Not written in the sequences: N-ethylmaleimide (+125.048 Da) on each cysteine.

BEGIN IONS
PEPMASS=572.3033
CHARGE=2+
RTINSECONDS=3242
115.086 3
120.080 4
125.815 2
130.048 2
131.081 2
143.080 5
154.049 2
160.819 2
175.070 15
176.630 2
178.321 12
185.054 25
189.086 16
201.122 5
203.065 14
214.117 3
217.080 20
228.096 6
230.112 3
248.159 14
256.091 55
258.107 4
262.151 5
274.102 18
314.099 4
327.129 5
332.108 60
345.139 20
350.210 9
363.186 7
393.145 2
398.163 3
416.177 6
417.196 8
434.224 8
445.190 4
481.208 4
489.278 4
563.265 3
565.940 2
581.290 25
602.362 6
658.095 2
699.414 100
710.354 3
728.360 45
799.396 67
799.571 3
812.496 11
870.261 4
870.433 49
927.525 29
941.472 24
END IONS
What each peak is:
189.086  a2
217.080  b2
262.151  y2
314.099  b3-H2O
332.108  b3
350.210  y6++
417.196  a4
445.190  b4
489.278  y4
602.362  y5
699.414  y6
812.496  y7
927.525  y8
Candidates, best first:
* SEDLPLNLSR - 0.50
* SEDLPLNISR - 0.50
Leucine and isoleucine cannot be told apart here.

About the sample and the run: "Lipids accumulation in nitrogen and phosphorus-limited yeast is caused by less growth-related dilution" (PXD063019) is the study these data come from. Organisms in this study: Yarrowia lipolytica and Rhodotorula toruloides. Sample details: strain: IFO0880; material: cells; method: label-free data-dependent acquisition, Orbitrap Fusion Lumos. For digestion, trypsin was used. For these spectra the fragmentation method was HCD.